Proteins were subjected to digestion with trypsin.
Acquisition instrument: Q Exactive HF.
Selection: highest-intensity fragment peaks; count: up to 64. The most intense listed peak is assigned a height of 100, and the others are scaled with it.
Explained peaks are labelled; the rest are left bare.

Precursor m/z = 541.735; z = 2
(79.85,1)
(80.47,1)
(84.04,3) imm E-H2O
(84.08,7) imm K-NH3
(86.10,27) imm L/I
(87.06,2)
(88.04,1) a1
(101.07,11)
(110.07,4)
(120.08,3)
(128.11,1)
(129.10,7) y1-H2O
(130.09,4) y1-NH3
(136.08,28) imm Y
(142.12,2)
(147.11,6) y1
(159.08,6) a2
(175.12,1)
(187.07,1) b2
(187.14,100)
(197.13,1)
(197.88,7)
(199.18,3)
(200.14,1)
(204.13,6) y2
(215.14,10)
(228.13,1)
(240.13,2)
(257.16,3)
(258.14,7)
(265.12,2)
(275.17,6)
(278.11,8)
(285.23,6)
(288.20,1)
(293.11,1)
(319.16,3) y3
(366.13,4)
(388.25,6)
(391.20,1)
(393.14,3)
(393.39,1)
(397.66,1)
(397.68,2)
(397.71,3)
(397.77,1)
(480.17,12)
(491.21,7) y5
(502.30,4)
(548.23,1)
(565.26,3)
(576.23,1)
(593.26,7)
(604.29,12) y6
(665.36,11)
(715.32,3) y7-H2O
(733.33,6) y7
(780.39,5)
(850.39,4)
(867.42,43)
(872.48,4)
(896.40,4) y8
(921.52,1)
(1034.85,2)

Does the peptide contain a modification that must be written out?
No, none.

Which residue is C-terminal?
K = lysine.

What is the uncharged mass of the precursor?
From (m/z − 1.00728) × 2 we get 1081.455 Da.

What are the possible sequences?
DAYELGDDGK (high, 98%)

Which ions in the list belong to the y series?
y1, y2, y3, y5, y6, y7 and y8.

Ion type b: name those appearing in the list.
b2.

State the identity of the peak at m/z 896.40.
m/z 896.40 is assigned as y8, that is, the last 8 residues (YELGDDGK), charge 1+.

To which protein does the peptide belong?
Putative heat shock protein (G4V8X9), residues 246 to 255.